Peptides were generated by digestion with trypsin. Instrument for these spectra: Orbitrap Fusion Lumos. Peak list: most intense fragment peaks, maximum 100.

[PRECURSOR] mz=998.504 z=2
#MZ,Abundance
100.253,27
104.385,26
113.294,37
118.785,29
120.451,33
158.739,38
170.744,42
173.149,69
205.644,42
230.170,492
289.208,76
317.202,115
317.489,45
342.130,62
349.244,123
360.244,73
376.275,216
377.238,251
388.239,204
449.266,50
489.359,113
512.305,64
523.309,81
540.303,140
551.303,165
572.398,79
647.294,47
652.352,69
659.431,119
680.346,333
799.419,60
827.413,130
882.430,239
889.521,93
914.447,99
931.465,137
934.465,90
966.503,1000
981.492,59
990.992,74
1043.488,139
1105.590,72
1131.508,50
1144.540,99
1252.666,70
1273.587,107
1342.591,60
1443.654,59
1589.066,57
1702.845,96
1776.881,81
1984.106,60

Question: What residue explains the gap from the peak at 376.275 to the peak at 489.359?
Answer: The gap amounts to 113.084; the matching residue is leucine or isoleucine (L/I) at residue mass 113.084.

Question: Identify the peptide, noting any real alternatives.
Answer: (+229.16)-SAYEFSETESM(+15.99)LK(+229.16) (0.99)

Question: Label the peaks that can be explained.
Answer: 376.275 y(1) | 489.359 y(2) | 317.202 b(1) | 388.239 b(2) | 551.303 b(3) | 680.346 b(4) | 827.413 b(5) | 914.447 b(6) | 1043.488 b(7) | 1144.540 b(8) | 1273.587 b(9) | 572.398 y(3)-CH4SO | 659.431 y(4)-CH4SO | 889.521 y(6)-CH4SO | 1105.590 y(8)-CH4SO | 1252.666 y(9)-CH4SO | 1342.591 b(10)-H2O | 1443.654 b(11)-CH4SO | 289.208 a(1) | 360.244 a(2) | 523.309 a(3) | 652.352 a(4) | 799.419 a(5) | 966.503 p-CH4SO^2 | 230.170 tag ion

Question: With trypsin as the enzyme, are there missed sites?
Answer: Missed sites: 0.